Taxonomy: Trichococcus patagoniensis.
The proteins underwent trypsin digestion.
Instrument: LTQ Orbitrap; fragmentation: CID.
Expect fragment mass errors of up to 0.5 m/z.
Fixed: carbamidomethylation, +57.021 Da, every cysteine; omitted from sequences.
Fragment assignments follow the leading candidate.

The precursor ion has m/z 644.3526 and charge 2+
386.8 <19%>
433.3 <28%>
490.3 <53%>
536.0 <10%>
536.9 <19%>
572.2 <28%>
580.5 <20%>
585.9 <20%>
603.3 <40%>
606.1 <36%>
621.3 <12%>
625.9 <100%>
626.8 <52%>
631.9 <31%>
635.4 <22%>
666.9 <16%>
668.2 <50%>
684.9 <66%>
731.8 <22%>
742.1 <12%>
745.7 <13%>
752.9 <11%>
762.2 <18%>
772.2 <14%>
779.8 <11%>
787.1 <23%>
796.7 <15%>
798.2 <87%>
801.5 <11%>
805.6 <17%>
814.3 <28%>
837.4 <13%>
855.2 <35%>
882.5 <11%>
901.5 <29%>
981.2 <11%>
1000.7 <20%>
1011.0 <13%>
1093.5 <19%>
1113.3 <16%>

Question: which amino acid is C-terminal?
R, that is, arginine.

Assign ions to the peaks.
433.3 = y3; 490.3 = y4; 603.3 = y5; 787.1 = y7; 901.5 = y8; 572.2 = b6; 798.2 = b8; 855.2 = b9; 837.4 = b9-18; 1113.3 = b11 or y10; 635.4 = prec-18^2

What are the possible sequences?
SSLVNAILGEER
Confidence in the match: 0.99

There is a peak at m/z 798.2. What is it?
Peak m/z 798.2 -> b8: the first 8 residues (SSLVNAIL), charge 1+.

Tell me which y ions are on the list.
y3, y4, y5, y7 and y8.